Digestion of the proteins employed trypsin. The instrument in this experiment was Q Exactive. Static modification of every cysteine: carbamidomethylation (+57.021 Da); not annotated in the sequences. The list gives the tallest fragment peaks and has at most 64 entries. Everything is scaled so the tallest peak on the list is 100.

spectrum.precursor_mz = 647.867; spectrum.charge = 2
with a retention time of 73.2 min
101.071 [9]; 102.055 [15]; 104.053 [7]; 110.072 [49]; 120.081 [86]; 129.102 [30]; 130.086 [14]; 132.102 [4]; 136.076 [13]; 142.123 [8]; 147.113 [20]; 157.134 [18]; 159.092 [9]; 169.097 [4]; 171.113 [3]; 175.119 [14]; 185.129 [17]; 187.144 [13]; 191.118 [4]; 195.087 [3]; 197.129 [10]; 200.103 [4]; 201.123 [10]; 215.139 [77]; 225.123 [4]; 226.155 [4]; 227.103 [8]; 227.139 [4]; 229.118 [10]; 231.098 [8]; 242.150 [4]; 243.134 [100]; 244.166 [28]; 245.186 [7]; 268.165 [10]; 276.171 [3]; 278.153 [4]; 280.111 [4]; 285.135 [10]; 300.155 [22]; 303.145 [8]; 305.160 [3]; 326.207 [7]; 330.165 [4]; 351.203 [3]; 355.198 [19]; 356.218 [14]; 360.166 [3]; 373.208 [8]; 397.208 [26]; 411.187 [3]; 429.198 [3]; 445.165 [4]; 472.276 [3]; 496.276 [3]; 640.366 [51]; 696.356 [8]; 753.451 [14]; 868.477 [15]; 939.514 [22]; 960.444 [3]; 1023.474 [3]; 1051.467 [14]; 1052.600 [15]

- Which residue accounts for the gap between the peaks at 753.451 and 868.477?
  A gap of 115.026 fits aspartate (D), residue mass 115.027.

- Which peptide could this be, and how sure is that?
  1. LELADLPAVEPK, 99%

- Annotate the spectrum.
  y1 147.113, y2 244.166, y3 373.208, y4 472.276, y6 640.366, y7 753.451, y8 868.477, y9 939.514, y10 1052.600, b2 243.134, b3 356.218, y1-H2O 129.102, y1-NH3 130.086, y2-H2O 226.155, y2-NH3 227.139, y3-H2O 355.198, b2-H2O 225.123, a2 215.139, LA-CO internal 157.134, PA internal 169.097, AV internal 171.113, LA internal 185.129, DL-CO internal 201.123, EP internal 227.103, DL internal 229.118, PAV internal 268.165, LAD internal 300.155, ADLP internal 397.208, ELAD internal 429.198, imm E 102.055